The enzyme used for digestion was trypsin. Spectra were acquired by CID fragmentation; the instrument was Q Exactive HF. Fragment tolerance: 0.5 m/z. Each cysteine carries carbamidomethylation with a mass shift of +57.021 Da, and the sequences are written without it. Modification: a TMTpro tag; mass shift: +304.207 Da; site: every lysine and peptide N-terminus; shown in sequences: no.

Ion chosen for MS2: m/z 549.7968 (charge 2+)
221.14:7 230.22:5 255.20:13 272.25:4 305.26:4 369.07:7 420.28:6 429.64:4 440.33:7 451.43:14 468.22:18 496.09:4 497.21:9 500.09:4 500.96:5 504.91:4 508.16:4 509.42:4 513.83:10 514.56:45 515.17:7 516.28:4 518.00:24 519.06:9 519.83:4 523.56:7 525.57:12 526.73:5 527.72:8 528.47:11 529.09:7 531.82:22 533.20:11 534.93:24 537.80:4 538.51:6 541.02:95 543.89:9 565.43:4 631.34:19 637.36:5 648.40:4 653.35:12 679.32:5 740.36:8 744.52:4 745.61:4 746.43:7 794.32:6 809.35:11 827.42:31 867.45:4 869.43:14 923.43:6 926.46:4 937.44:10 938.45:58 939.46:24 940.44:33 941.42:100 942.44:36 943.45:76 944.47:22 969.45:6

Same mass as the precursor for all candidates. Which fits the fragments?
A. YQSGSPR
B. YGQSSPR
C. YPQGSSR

B: YGQSSPR. Compare the matched b and y ions: 5 for A, 7 for B and 3 for C.

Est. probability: 90%
Annotated peaks: 272.25: y2+; 631.34: y6+; 468.22: b1+; 653.35: b3+; 740.36: b4+; 827.42: b5+; 255.20: y2-NH3+; 809.35: b5-H2O+; 440.33: a1+; 497.21: a2+; 541.02: prec-H2O++